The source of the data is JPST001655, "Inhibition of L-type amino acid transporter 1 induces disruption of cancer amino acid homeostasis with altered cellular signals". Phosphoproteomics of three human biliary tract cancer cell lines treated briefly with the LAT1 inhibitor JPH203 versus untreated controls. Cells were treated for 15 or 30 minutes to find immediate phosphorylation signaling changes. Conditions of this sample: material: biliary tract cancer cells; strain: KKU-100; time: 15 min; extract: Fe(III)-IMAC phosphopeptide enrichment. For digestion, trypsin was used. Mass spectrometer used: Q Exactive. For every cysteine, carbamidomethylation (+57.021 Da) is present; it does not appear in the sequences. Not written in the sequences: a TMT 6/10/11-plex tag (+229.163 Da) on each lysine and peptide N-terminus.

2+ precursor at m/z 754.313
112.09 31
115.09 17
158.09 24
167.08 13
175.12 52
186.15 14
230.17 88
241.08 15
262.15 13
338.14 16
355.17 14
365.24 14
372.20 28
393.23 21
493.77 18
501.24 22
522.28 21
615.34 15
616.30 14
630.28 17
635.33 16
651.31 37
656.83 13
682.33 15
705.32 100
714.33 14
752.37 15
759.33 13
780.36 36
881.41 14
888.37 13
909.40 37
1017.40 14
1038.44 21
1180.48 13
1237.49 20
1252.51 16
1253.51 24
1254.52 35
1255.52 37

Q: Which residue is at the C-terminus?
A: Arginine (R)

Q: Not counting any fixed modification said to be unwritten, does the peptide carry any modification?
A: Yes, the peptide bears phosphorylation on S8.

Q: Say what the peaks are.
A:
175.12	y1 +R
393.23	b1 +Y
522.28	b2 +E
651.31	b3 +E
780.36	b4 +E
909.40	b5 +E
1038.44	b6 +E
158.09	y1-NH3
372.20	y3-H3PO4
501.24	y4-H3PO4
630.28	y5-H3PO4
759.33	y6-H3PO4
888.37	y7-H3PO4
1017.40	y8-H3PO4
365.24	a1
752.37	a4
881.41	a5
705.32	precursor-H3PO4²⁺
112.09	imm. R-NH3
230.17	tag ion

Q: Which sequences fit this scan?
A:
* YEEEEEQS(ph)R 99%